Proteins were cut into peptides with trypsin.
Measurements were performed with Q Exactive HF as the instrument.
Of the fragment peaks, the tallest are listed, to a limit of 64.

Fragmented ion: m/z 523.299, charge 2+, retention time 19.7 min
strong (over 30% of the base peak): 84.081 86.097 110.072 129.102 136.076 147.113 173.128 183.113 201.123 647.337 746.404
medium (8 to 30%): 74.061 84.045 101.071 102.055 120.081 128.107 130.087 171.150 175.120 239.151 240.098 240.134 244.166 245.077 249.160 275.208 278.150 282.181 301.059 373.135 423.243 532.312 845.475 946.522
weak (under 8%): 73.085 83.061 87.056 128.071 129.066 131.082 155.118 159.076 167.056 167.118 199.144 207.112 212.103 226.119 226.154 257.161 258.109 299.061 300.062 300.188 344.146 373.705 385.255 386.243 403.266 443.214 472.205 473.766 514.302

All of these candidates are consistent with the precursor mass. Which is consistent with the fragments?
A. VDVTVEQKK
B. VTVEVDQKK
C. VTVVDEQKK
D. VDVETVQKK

C
In terms of matched b and y ions, the counts are 6 for A, 11 for B, 13 for C and 6 for D.

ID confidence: 99%
Peak identities: [(74.061, "imm T"), (84.045, "imm E-H2O"), (84.081, "imm K-NH3"), (101.071, "imm Q"), (102.055, "imm E"), (129.102, "y1-H2O"), (130.087, "y1-NH3"), (147.113, "y1"), (171.150, "internal VV-CO"), (173.128, "a2"), (183.113, "b2-H2O"), (199.144, "internal VV"), (201.123, "b2"), (240.098, "internal EQ-H2O"), (245.077, "internal DE"), (257.161, "internal QK"), (258.109, "internal EQ"), (275.208, "y2"), (282.181, "b3-H2O"), (300.188, "b3"), (344.146, "internal VDE"), (373.135, "internal DEQ"), (373.705, "y6 2+"), (385.255, "y3-H2O"), (386.243, "y3-NH3"), (403.266, "y3"), (423.243, "y7 2+"), (443.214, "internal VVDE"), (472.205, "internal VDEQ"), (473.766, "y8 2+"), (514.302, "y4-H2O"), (532.312, "y4"), (647.337, "y5"), (746.404, "y6"), (845.475, "y7"), (946.522, "y8")]